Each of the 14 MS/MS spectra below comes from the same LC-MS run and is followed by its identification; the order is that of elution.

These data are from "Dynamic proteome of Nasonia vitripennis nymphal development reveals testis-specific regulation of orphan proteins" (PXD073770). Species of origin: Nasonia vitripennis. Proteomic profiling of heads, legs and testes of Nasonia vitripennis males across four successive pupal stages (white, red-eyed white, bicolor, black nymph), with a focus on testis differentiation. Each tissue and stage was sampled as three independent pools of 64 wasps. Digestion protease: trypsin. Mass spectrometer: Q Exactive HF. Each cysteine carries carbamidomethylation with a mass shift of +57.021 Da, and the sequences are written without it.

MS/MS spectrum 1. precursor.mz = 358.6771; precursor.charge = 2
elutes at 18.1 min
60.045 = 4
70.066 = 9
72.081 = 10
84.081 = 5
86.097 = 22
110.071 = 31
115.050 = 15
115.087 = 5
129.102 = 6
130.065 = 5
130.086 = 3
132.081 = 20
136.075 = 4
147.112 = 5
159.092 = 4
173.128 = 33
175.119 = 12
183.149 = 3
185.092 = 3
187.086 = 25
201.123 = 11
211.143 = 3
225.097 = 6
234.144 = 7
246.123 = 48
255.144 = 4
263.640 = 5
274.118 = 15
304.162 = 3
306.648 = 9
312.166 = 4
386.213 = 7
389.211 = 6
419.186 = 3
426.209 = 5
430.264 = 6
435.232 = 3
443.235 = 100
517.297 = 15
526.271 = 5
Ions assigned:
a1	60.05
imm P	70.07
int GG	115.05
imm W	159.09
y1	175.12
a2	246.12
y2-NH3	255.14
b2	274.12
y6-NH3(2+)	306.65
y3-NH3	312.17
y4	386.21
y5-NH3	426.21
y5	443.24
Proposed peptides:
1. SWGGGPR [85%]
Molecular formula: C31H45N11O9
Intensity explained: 49%
Bonds covered: 3 of 6
Residues whose order the peaks leave open: S1-W2, G4-P6

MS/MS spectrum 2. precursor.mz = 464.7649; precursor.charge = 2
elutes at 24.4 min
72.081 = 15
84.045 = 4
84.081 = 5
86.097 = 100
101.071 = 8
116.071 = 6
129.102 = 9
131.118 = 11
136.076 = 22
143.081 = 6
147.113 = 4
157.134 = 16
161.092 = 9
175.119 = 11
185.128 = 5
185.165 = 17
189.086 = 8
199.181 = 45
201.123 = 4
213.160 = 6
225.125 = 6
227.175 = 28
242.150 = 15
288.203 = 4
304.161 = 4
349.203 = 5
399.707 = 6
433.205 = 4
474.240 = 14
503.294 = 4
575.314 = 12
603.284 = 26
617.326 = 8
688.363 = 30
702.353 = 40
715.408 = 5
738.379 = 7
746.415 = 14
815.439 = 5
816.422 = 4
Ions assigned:
imm V	72.08
imm E-H2O	84.05
imm L/I	86.10
imm Q	101.07
y1	175.12
int LV-CO	185.17
a2	199.18
int LV	213.16
b2	227.18
y7-NH3(2+)	399.71
y4	474.24
y5	603.28
y6	702.35
y7	815.44
Proposed peptides:
1. LLVENQGR [99%]
Molecular formula: C39H69N13O13
Intensity explained: 59%
Bonds covered: 5 of 7
Residues whose order the peaks leave open: N5-G7

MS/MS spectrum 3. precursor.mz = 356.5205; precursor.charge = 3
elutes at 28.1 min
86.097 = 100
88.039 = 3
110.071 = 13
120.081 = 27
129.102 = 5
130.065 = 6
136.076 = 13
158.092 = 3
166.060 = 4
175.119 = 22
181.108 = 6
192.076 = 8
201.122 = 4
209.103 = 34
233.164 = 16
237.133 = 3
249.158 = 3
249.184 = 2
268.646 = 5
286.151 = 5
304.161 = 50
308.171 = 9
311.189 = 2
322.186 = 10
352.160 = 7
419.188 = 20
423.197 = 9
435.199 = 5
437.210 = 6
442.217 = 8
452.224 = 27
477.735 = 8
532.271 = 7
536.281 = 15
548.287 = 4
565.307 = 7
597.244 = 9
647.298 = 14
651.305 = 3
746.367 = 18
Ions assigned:
imm L/I	86.10
imm D	88.04
imm H	110.07
y1-NH3	158.09
y1	175.12
int AH-CO	181.11
int AH	209.10
int HV	237.13
b5(2+)	268.65
y2-H2O	286.15
y2	304.16
int AHV	308.17
b3	322.19
int HVD	352.16
y3	419.19
int AHVD	423.20
y7(2+)	442.22
y8(2+)	477.74
y4	532.27
b5	536.28
y5	647.30
y6	746.37
Proposed peptides:
1. LAHVDLDER [99%]
Molecular formula: C45H74N14O16
Intensity explained: 71%
Bonds covered: 8 of 8
Residues whose order the peaks leave open: none

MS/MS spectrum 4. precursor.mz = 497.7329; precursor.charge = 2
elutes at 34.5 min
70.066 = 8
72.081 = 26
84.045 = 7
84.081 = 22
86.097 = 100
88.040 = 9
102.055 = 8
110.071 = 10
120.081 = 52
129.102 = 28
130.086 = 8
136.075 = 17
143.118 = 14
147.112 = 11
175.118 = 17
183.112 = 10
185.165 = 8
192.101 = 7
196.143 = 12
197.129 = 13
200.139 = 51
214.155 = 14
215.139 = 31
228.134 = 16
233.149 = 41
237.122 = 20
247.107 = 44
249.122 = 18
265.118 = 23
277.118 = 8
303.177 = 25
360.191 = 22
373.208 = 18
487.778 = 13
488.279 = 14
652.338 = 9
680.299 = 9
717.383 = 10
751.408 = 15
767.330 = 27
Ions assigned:
imm Q-NH3	84.05
imm L/I	86.10
imm D	88.04
imm F	120.08
y1	175.12
a2	200.14
b2	228.13
y2	303.18
y5	680.30
y6	767.33
Proposed peptides:
1. NLSFDDQR [99%]
Molecular formula: C41H63N13O16
Intensity explained: 38%
Bonds covered: 4 of 7
Species: Nasonia vitripennis
Residues whose order the peaks leave open: N1-L2, F4-D6

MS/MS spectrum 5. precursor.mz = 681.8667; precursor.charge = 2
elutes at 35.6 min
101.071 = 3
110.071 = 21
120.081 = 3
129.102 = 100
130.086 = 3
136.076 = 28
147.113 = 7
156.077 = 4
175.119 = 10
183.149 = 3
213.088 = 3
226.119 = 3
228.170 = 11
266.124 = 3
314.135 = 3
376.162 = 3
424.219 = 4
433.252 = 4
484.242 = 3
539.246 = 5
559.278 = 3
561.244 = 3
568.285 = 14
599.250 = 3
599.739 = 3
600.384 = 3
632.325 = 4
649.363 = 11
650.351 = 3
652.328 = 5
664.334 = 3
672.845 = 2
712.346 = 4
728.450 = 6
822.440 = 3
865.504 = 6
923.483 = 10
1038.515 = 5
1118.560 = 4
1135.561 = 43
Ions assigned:
y1-H2O	129.10
y1-NH3	130.09
imm Y	136.08
y1	147.11
b2	228.17
int PDT	314.14
y3	424.22
int PDTGL	484.24
y4	539.25
y10-H2O(2+)	559.28
y10(2+)	568.29
y5	652.33
y7	822.44
y8	923.48
y9	1038.52
y10	1135.56
Proposed peptides:
1. VKPDTGLIDYNK [99%]
Molecular formula: C61H99N15O20
Intensity explained: 68%
Bonds covered: 8 of 11
Residues whose order the peaks leave open: V1-K2, G6-L7, Y10-N11

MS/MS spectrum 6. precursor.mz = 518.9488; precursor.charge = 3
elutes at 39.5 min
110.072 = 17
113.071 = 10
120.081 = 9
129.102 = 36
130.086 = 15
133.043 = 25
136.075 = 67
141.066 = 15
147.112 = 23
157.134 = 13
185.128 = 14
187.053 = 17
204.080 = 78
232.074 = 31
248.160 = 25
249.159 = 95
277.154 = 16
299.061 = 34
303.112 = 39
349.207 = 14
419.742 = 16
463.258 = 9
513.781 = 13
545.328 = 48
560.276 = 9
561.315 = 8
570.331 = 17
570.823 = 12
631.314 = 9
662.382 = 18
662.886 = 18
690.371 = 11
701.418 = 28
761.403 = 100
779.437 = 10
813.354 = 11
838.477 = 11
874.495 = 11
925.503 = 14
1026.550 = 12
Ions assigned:
imm H	110.07
y1-H2O	129.10
y1-NH3	130.09
a1	133.04
y1	147.11
int AL-CO	157.13
int AL	185.13
a2	204.08
b2	232.07
y2	248.16
b3	303.11
y3	349.21
y8(2+)	419.74
y9(2+)	463.26
y10(2+)	513.78
y5	545.33
y11-H2O(2+)	561.32
y13(2+)	662.38
y13(2+) iso1	662.89
y7	701.42
y8	838.48
y9	925.50
y10	1026.55
Proposed peptides:
1. CAALLTSHGVPVTTK [99%]
Molecular formula: C67H115N19O21S
Intensity explained: 54%
Bonds covered: 10 of 14
Species: Nasonia vitripennis
Residues whose order the peaks leave open: C1-A2, G9-V10, P11-V12

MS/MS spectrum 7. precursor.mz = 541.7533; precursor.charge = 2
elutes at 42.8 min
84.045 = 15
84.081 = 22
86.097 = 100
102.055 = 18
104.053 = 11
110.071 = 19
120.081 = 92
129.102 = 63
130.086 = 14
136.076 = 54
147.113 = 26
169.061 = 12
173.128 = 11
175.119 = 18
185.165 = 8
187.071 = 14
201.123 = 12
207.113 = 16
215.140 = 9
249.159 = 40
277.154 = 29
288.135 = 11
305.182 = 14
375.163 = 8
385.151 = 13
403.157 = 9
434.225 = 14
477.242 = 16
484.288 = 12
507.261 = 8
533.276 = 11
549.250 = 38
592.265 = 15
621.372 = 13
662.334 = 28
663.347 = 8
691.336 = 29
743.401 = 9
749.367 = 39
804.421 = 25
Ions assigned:
imm E-H2O	84.05
imm K-NH3	84.08
imm L/I	86.10
a1	102.06
imm F	120.08
y1-H2O	129.10
y1-NH3	130.09
y1	147.11
b2-H2O	169.06
int SL-CO	173.13
b2	187.07
int SL	201.12
y3	305.18
b4-H2O	403.16
y4	434.23
y5	549.25
y6	662.33
y7	749.37
Proposed peptides:
1. EGFSLDEGTK [99%]
Molecular formula: C46H71N11O19
Intensity explained: 59%
Bonds covered: 7 of 9
Species: Nasonia vitripennis
Residues whose order the peaks leave open: E1-G2, G8-T9

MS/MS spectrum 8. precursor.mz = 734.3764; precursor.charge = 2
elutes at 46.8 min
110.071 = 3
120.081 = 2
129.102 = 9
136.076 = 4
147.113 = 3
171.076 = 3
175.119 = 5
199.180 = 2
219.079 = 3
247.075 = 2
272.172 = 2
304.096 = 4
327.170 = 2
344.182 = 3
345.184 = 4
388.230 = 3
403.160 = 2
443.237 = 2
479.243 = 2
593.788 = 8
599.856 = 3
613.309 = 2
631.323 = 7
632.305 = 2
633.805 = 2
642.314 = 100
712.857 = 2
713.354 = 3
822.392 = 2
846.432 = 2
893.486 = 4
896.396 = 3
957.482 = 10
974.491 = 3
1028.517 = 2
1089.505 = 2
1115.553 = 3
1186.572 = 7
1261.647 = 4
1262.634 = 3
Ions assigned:
y1	175.12
int LTE	344.18
y3	388.23
y10(2+)	593.79
y5	632.31
y11-NH3(2+)	633.81
y11(2+)	642.31
y7	846.43
y8	974.49
y10	1186.57
Proposed peptides:
1. LAPPDQLTEDNVR [99%]
Molecular formula: C62H102N18O23
Intensity explained: 57%
Bonds covered: 7 of 12
Residues whose order the peaks leave open: L1-A2, P4-D5, L7-T8, E9-D10, N11-V12
Further peaks fit a co-eluting peptide: DMGACEIYPQTIQHNPNGR (3+, m/z 734.33): b2 247.08, b3 304.10, y4 443.24, y7 822.39, y11 1261.65

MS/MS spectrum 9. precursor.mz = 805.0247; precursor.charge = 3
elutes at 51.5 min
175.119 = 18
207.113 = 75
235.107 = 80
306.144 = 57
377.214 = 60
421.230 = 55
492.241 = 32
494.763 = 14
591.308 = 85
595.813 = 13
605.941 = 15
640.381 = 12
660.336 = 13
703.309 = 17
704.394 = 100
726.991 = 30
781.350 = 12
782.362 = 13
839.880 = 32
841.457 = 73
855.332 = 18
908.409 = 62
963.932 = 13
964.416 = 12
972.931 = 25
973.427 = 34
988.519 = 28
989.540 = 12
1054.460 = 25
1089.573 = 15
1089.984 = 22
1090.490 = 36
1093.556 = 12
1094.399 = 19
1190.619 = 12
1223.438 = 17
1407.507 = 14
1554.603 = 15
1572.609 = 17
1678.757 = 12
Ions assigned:
y1	175.12
a2	207.11
b2	235.11
b3	306.14
y3	377.21
y7(2+)	421.23
y4	492.24
y8(2+)	494.76
y5	591.31
y10(2+)	595.81
y11(2+)	660.34
y17(3+)	703.31
y6	704.39
y18(3+)	726.99
y13(2+)	782.36
y14(2+)	839.88
y7	841.46
b14(2+)	855.33
y15(2+)	908.41
y16-H2O(2+)	963.93
y16-NH3(2+)	964.42
y16(2+)	972.93
y16(2+) iso1	973.43
y8	988.52
y17(2+)	1054.46
y9	1089.57
y18(2+)	1089.98
y18(2+) iso1	1090.49
b9	1094.40
y10	1190.62
b10	1223.44
b13-H2O	1554.60
b13	1572.61
y14	1678.76
Proposed peptides:
1. AYAYEHDEDETTFHLVDTTR [99%]
Molecular formula: C105H149N27O39
Intensity explained: 94%
Bonds covered: 16 of 19
Residues whose order the peaks leave open: A1-Y2, E8-D9

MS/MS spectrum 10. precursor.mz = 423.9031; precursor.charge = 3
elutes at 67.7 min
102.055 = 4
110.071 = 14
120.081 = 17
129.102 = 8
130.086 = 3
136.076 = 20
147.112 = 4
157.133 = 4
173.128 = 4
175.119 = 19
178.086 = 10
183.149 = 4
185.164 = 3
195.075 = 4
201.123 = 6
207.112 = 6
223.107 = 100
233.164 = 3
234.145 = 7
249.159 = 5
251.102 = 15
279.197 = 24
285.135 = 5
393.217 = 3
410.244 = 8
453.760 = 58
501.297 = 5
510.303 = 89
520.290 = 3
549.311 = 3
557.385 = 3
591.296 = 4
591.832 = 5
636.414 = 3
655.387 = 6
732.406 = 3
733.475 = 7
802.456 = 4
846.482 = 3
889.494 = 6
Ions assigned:
imm F	120.08
imm Y	136.08
int IS-CO	173.13
y1	175.12
int IS	201.12
a2	223.11
b2	251.10
y4(2+)	279.20
y6(2+)	410.24
y7(2+)	453.76
y8-H2O(2+)	501.30
y8(2+)	510.30
y4	557.39
y9(2+)	591.83
y5-NH3	655.39
y6-NH3	802.46
y7-NH3	889.49
Proposed peptides:
1. SYISFDILRR [99%]
Molecular formula: C58H92N16O16
Intensity explained: 77%
Bonds covered: 6 of 9
Species: Nasonia vitripennis
Residues whose order the peaks leave open: F5-D6, I7-R9

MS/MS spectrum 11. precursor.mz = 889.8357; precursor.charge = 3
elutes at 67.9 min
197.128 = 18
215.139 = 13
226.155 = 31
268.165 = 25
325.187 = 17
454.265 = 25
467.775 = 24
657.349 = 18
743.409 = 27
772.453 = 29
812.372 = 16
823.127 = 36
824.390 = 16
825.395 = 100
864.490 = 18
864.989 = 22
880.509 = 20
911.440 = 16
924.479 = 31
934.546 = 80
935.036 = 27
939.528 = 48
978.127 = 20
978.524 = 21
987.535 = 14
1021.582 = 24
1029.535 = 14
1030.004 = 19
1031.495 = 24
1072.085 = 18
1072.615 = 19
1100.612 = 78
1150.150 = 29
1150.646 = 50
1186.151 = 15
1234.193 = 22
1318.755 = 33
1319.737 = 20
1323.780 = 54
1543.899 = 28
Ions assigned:
int PAV	268.17
int PQV	325.19
y8(2+)	467.78
y14(2+)	772.45
y24(3+)	823.13
y8	934.55
y9	1021.58
y20(2+)	1072.09
y21(2+)	1100.61
y22(2+)	1150.15
y22(2+) iso1	1150.65
y24(2+)	1234.19
y12	1318.76
y14	1543.90
Proposed peptides:
1. SLPAVGSTSPQVPKPSISPPPIQNLR [90%]
Molecular formula: C119H199N33O36
Intensity explained: 43%
Bonds covered: 8 of 25
Residues whose order the peaks leave open: S1-L2, P3-A4, S7-V12, P13-K14, P15-I17, P19-R26

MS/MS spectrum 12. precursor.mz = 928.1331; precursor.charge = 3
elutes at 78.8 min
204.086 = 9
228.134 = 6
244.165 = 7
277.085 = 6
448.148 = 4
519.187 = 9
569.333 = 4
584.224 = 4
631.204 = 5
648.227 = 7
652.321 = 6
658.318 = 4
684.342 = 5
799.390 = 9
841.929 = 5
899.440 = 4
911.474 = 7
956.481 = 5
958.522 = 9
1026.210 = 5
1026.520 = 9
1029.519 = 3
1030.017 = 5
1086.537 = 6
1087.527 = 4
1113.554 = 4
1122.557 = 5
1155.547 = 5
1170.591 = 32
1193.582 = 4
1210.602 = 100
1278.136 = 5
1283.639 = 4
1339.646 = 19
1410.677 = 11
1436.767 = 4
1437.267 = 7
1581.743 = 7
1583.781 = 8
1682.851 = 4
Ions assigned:
b2	228.13
int PANFLD	658.32
y5	684.34
y15(2+)	841.93
y16(2+)	899.44
y7	911.47
y18(2+)	1029.52
y18(2+) iso1	1030.02
y19(2+)	1086.54
y20-NH3(2+)	1113.55
b22-H2O(2+)	1122.56
y9	1155.55
y21(2+)	1170.59
y24(2+)	1278.14
y10	1283.64
y14	1583.78
y15	1682.85
Proposed peptides:
1. LNGGTPANFLDVGGSVKEDQVYQAFR [90%]
Molecular formula: C123H188N34O40
Intensity explained: 31%
Bonds covered: 11 of 25
Species: Nasonia vitripennis
Residues whose order the peaks leave open: L1-N2, G3-T5, P6-A7, F9-L10, G13-V16, E18-D19, Q20-V21, Y22-R26

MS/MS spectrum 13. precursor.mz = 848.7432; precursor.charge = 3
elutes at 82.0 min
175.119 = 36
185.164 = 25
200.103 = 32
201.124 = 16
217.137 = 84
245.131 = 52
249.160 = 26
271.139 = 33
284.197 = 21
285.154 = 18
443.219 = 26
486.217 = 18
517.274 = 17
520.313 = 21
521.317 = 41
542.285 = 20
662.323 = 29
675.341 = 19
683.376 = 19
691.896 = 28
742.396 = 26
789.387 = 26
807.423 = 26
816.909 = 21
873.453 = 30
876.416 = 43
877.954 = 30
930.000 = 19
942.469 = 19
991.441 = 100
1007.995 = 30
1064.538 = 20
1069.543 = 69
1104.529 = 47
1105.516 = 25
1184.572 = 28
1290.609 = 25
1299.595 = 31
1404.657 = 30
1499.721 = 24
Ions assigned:
y1	175.12
a2	217.14
b2	245.13
y3	443.22
int INEE	486.22
y4	542.29
y6	742.40
y9	1069.54
y10	1184.57
y11	1299.60
y13	1499.72
Proposed peptides:
1. MIINEELMASLDDPTETVVMHR [90%]
Molecular formula: C107H178N28O37S3
Intensity explained: 33%
Bonds covered: 9 of 21
Species: Nasonia vitripennis
Residues whose order the peaks leave open: M1-I2, I3-A9, S10-L11, P14-E16, T17-V18, M20-H21
Further peaks fit a co-eluting peptide: AQALEAVETNINWLDSNSANIDR (3+, m/z 848.75): b2 200.10, b3 271.14, y4 517.27, y6 675.34, b7 683.38, y7 789.39, y8 876.42, y9 991.44, y10 1104.53, y11 1290.61, y12 1404.66

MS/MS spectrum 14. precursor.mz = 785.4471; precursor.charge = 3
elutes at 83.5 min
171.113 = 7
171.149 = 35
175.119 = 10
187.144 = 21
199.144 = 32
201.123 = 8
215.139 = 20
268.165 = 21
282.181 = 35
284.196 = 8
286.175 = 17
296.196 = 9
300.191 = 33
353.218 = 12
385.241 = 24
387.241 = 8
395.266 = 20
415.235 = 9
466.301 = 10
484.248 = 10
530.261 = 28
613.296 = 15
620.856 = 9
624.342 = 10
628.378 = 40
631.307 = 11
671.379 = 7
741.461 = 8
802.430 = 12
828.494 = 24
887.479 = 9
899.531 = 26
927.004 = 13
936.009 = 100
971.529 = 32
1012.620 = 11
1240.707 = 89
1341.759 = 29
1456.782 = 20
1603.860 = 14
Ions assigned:
int GL	171.11
a2	171.15
y1	175.12
int TI-CO	187.14
b2	199.14
int VT	201.12
int TI	215.14
int PGL	268.17
b3-H2O	282.18
int TIA	286.18
b3	300.19
b4-H2O	395.27
int PGLF	415.24
b5-H2O	466.30
int PGLFD	530.26
y11(2+)	620.86
y5	628.38
int PGLFDT	631.31
y12(2+)	671.38
y6	741.46
y14(2+)	802.43
y7	828.49
y16(2+)	887.48
y8	899.53
y17-H2O(2+)	927.00
y17(2+)	936.01
y18(2+)	971.53
y9	1012.62
y11	1240.71
y12	1341.76
y13	1456.78
y14	1603.86
Proposed peptides:
1. VVTIAPGLFDTPMLASLPEKVR [99%]
Molecular formula: C108H180N26O30S
Intensity explained: 89%
Bonds covered: 15 of 21
Species: Nasonia vitripennis
Residues whose order the peaks leave open: G7-L8, P12-M13, P18-V21